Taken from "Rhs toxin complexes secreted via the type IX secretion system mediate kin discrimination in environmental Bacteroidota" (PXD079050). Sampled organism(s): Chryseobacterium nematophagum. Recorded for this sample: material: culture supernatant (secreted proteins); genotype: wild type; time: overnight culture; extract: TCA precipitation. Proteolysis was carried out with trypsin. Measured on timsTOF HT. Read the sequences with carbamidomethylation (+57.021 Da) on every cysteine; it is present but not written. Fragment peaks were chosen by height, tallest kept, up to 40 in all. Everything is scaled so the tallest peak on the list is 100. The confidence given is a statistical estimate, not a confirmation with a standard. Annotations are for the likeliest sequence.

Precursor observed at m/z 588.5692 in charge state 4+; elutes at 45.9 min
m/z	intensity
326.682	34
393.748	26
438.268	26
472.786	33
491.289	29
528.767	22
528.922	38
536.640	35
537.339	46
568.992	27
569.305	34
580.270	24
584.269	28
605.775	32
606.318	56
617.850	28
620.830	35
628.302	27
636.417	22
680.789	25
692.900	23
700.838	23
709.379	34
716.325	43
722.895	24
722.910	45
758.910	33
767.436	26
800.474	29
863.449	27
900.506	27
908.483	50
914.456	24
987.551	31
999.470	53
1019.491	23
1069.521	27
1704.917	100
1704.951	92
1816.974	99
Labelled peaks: 438.27 = y3 +YKK, 537.34 = y4 +V, 636.42 = y5 +V, 900.51 = y7 +TY, 987.55 = y8 +S, 722.91 = y12++, 1704.92 = y14 +PY, 908.48 = y15-H2O++
Top hit: SAVFIEPYTKDLSTYVVYKK, 0.90
PTMs: none | Chemical formula: C112H171N23O32 | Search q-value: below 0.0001 | Precursor neutral mass: 2350.248 Da